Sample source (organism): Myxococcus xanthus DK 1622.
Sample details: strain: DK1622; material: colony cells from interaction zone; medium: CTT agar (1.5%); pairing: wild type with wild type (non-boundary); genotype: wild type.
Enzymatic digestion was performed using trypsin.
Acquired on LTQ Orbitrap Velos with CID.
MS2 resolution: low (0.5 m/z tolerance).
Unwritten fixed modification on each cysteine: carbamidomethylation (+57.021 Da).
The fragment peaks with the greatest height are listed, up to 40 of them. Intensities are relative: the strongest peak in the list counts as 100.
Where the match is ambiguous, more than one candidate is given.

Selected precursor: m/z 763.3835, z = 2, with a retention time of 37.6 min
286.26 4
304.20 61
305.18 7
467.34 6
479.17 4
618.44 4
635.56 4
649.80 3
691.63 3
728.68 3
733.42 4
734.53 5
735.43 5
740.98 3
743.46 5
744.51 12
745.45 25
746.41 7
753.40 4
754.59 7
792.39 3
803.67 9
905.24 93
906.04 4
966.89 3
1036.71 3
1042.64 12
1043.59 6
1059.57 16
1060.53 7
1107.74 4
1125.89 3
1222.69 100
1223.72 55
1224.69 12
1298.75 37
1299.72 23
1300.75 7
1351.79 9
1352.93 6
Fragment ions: 286.26 -> y(2)-H2O; 304.20 -> y(2); 467.34 -> b(5); 635.56 -> b(7); 734.53 -> b(8); 754.59 -> prec-H2O^2+; 792.39 -> y(8); 803.67 -> b(9)-H2O; 1036.71 -> b(12); 1042.64 -> y(11)-NH3; 1043.59 -> y(11)-NH3 isotope; 1059.57 -> y(11); 1060.53 -> y(11) isotope; 1107.74 -> b(13); 1222.69 -> b(14); 1223.72 -> b(14) isotope; 1298.75 -> y(14); 1299.72 -> y(14) isotope; 1351.79 -> b(15); 1352.93 -> b(15) isotope
Sequences that fit:
1. ARPAAPAVSSGAADER: very likely
Modifications: none
Formula: C62H104N22O23
Bonds covered: 8 of 15
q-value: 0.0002
Observed mass: 1524.752 Da
Order not shown by the fragments: A1-R2, P3-A5, P6-A7, S9-A12